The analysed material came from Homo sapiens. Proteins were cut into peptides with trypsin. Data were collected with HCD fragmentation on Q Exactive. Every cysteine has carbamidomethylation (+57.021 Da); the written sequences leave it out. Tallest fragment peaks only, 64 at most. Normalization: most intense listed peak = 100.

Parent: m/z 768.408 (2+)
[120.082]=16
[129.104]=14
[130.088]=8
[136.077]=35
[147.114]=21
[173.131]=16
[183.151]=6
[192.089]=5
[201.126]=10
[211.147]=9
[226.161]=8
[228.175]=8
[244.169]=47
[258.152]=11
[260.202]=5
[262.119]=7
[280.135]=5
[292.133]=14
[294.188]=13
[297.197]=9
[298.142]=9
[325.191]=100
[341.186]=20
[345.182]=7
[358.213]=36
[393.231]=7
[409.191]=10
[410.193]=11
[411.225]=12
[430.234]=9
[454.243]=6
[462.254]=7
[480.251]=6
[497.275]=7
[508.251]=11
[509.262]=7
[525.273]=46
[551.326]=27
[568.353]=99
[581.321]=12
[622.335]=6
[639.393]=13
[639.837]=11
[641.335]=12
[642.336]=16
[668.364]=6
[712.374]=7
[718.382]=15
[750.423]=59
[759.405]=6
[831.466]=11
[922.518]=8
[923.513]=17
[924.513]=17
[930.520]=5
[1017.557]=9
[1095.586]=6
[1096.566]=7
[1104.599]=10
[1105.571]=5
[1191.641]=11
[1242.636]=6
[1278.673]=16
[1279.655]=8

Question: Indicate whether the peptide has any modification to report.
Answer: Nope.

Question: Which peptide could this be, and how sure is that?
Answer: SGISSSSVLHGMVFK
Chance of being right: 99%
Could also be: none

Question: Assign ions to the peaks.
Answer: 120.08 -> Imm-F, 129.10 -> y1-H2O, 130.09 -> y1-NH3, 147.11 -> y1, 258.15 -> b3, 294.19 -> y2, 345.18 -> b4, 581.32 -> y5, 639.84 -> y12++, 718.38 -> y6, 759.41 -> prec-H2O++, 831.47 -> y7, 930.52 -> y8, 1017.56 -> y9, 1104.60 -> y10, 1191.64 -> y11, 1242.64 -> b13, 1278.67 -> y12

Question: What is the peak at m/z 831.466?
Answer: Peak m/z 831.466 -> y7: the last 7 residues (LHGMVFK), charge 1+.

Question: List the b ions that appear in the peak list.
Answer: b3, b4 and b13.